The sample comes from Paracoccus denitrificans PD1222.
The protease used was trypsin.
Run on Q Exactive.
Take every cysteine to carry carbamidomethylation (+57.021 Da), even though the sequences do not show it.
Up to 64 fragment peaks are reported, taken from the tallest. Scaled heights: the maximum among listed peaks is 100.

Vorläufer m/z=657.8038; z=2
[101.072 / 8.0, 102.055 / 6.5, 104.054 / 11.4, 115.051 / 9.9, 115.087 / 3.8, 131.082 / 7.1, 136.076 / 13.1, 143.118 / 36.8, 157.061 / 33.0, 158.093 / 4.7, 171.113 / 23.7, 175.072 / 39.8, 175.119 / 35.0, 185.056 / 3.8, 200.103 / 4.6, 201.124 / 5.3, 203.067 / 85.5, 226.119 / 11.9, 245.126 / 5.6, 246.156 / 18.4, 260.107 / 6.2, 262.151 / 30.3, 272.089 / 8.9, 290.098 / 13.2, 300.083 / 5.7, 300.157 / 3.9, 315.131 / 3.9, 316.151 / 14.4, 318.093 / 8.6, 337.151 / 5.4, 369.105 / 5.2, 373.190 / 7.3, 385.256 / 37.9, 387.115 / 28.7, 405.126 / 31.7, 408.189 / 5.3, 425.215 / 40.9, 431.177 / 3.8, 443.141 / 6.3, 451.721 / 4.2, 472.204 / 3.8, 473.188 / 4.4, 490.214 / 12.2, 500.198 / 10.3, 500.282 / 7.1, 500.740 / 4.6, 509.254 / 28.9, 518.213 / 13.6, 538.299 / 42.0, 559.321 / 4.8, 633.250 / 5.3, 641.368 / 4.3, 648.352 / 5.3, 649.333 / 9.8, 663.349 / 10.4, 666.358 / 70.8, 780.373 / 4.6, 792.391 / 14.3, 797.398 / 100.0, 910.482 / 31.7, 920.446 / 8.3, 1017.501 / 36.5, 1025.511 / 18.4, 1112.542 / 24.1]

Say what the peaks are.
175.119 y1, 262.151 y2, 425.215 y3, 538.299 y4, 666.358 y5, 797.398 y6, 910.482 y7, 1025.511 y8, 1112.542 y9, 203.067 b2, 290.098 b3, 405.126 b4, 518.213 b5, 158.093 y1-17, 245.126 y2-17, 408.189 y3-17, 648.352 y5-18, 649.333 y5-17, 780.373 y6-17, 185.056 b2-18, 272.089 b3-18, 387.115 b4-18, 500.198 b5-18, 175.072 a2, 490.214 a5, 260.107 internal MQ, 300.083 internal DSD-18, 316.151 internal SDL, 318.093 internal DSD, 373.190 internal LMQ, 431.177 internal DSDL, 101.072 immonium Q, 104.054 immonium M, 136.076 immonium Y

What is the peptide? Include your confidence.
SDSDLMQLYSR 0.99

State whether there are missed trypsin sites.
Count: 0.

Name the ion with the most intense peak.
The ion y6 accounts for m/z 797.398: the last 6 residues (MQLYSR), charge 1+.

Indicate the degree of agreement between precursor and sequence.
The theoretical m/z is 657.8034, which gives an error of +0.7 ppm.